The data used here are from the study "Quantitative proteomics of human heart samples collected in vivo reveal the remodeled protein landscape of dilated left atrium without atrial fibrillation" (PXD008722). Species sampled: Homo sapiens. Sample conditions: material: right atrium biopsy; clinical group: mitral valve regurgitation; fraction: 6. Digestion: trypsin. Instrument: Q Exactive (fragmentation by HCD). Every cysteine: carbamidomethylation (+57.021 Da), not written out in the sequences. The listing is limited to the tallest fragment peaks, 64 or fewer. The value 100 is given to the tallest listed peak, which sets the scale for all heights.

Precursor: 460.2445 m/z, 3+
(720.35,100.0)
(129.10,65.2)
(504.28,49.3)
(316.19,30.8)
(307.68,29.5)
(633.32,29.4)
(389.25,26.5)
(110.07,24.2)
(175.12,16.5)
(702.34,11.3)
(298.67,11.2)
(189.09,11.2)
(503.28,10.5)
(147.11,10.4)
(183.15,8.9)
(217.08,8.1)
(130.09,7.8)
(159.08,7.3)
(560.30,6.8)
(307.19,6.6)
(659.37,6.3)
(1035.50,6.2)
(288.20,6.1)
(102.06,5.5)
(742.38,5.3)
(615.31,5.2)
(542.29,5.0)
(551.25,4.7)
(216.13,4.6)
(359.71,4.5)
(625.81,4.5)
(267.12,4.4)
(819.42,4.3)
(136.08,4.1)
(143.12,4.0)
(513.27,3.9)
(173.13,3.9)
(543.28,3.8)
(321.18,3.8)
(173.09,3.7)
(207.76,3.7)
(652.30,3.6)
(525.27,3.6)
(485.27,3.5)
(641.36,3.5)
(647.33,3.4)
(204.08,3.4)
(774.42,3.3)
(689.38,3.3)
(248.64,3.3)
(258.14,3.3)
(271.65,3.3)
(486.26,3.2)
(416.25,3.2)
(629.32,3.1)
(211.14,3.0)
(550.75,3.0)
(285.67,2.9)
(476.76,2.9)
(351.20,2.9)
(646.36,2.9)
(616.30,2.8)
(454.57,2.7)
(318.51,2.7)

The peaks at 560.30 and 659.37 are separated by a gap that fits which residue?
The peaks are 99.07 apart, matching valine (V) with residue mass 99.07.

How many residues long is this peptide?
12 amino acid residues.

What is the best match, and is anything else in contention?
KSKDTVSEDTIR
ID confidence: high, 99%

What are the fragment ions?
720.35 y6; 504.28 y4; 633.32 y5; 389.25 y3; 175.12 y1; 702.34 y6-H2O; 189.09 int DT-CO; 217.08 int DT; 560.30 b5; 659.37 b6; 1035.50 y9; 288.20 y2; 102.06 E immonium; 615.31 y5-H2O; 542.29 b5-H2O; 216.13 b2; 625.81 y11^2+; 819.42 y7; 321.18 b6-H2O^2+; 641.36 b6-H2O; 271.65 b5-H2O^2+; 486.26 y4-H2O; 454.57 prec-NH3^3+

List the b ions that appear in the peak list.
b2, b5 and b6.